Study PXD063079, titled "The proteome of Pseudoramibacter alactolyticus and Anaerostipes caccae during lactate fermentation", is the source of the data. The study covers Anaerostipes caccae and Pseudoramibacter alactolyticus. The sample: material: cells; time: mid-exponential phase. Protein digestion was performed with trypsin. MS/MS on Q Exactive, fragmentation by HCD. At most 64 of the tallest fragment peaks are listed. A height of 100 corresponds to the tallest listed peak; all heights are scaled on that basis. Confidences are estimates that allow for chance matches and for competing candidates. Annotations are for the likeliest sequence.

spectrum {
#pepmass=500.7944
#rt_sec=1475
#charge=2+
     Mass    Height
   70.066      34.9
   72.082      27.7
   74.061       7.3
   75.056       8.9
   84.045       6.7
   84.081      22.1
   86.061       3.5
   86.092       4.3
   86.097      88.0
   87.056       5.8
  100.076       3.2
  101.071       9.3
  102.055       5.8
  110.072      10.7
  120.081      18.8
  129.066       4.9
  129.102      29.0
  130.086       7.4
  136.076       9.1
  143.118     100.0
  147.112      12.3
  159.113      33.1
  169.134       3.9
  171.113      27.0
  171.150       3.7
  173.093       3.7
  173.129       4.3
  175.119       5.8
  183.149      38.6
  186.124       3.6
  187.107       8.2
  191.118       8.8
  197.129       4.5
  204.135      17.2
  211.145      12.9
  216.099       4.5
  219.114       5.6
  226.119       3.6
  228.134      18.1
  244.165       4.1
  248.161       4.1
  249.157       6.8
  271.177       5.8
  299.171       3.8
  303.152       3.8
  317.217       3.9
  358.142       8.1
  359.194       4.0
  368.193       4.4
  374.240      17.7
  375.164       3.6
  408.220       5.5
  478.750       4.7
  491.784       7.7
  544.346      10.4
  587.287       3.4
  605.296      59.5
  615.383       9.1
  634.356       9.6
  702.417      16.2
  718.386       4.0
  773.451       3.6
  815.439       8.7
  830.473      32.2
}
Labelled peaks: 84.081 imm K-NH3; 86.097 imm L/I; 101.071 internal GA-CO; 129.066 internal GA; 129.102 y1-H2O; 130.086 y1-NH3; 143.118 a2; 147.112 y1; 171.113 b2; 186.124 y2-H2O; 187.107 y2-NH3; 204.135 y2; 216.099 internal GAS; 228.134 b3; 271.177 a4; 299.171 b4; 317.217 y3; 368.193 b5-H2O; 374.240 y4; 491.784 precursor-H2O²⁺; 544.346 y6; 615.383 y7; 702.417 y8; 773.451 y9; 830.473 y10
Peptide call: GIGASAGIGIGK [almost certain, 99%]
PTMs: none
Elemental formula: C43H77N13O14
Monoisotopic mass: 999.5713 Da
Precursor error: +2.9 ppm
Share of listed intensity explained: 53%
Order taken from the database: G1-I2, G7-I8